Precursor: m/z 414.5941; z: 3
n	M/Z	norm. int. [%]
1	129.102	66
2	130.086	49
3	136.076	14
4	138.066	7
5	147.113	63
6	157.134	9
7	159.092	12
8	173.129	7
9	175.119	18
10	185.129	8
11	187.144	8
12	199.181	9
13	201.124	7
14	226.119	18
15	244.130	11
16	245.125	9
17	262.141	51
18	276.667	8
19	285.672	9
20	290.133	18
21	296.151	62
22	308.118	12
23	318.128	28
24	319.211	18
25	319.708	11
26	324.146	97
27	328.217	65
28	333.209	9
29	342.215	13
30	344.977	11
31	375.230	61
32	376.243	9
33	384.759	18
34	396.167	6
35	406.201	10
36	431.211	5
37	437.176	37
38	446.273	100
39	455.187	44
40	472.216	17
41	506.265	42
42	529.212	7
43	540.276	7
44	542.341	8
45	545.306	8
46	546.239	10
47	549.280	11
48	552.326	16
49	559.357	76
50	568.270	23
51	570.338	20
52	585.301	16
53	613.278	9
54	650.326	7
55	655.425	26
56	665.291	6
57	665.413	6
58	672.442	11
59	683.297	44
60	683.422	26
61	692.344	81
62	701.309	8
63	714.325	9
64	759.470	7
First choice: RKTPSILALSR (99%)
PTMs: none
Theoretical neutral mass: 1240.7616 Da
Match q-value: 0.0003
Neutral mass: 1240.760 Da
Residues whose order the peaks leave open: R1-P4, A8-S10
What each peak is:
y1 175.119
y2-NH3 245.125
b5-H2O²⁺ 276.667
b5²⁺ 285.672
b6-H2O²⁺ 333.209
b6²⁺ 342.215
y4 446.273
a5 542.341
b5-H2O 552.326
y5 559.357
b5 570.338
a6 655.425
b6-H2O 665.413
y6 672.442
b6 683.422
y7 759.470

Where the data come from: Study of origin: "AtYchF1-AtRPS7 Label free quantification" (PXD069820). The biological material was derived from Arabidopsis thaliana. Conditions of this sample: material: whole seedlings; time: 11 days old. The proteins had been digested by trypsin. Mass spectrometer Orbitrap Fusion Lumos, fragmentation HCD.